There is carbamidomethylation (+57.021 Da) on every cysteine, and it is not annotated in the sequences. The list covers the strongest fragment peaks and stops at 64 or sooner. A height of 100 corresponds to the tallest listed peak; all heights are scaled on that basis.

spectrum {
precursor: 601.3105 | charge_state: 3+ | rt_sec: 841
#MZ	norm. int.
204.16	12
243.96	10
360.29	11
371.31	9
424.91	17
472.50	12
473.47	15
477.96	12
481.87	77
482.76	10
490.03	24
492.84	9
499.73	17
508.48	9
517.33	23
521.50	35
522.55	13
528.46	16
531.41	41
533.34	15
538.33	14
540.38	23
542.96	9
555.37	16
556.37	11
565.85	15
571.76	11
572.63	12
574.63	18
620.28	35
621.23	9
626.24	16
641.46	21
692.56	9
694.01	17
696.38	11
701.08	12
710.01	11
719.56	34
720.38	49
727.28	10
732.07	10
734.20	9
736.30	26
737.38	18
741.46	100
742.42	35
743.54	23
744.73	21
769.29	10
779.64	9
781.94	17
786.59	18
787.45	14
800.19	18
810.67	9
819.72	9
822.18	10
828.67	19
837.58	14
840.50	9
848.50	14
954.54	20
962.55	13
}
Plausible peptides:
  KDGT[Dehydrated]HVVENVDATHIGK (confidence 50%)
  KDGTHVVE[Dehydrated]NVDATHIGK (confidence 20%)
  KD[Dehydrated]GTHVVENVDATHIGK (confidence 15%)
Too few site-determining ions to place the modification firmly.
Organism: Homo sapiens | Observed mass: 1800.910 Da
What each peak is, assuming the first:
| m/z | ion |
|---|---|
| 741.46 | y7 |
| 481.87 | b9++ |
| 531.41 | b10++ |
| 620.28 | b6 |
| 521.50 | b5 |
| 742.42 | y7 iso1 |
| 719.56 | b7 |
| 641.46 | y12++ |
| 954.54 | y9 |
| 828.67 | b16++ or y16-H2O++ |
| 800.19 | b15++ |
| 424.91 | b8++ |
| 555.37 | y5 |
| 626.24 | y6 |
| 848.50 | b8 |
| 538.33 | y5-NH3 |
| 837.58 | y16++ |
| 522.55 | b5 iso1 |
| 962.55 | b9 |
| 204.16 | y2 |
| 477.96 | y9++ |
| 360.29 | b7++ |
| 710.01 | y13++ |
| 621.23 | b6 iso1 |
| 840.50 | y8 |

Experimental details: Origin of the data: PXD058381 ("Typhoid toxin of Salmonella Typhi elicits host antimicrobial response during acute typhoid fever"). This one is from Homo sapiens. Recorded for this sample: material: blood plasma, immunodepleted of 14 abundant proteins. Peptides were generated by digestion with trypsin. The spectra come from LTQ Orbitrap Elite, and fragmentation was by CID. Fragments were measured at unit resolution, so match them within 0.5 m/z.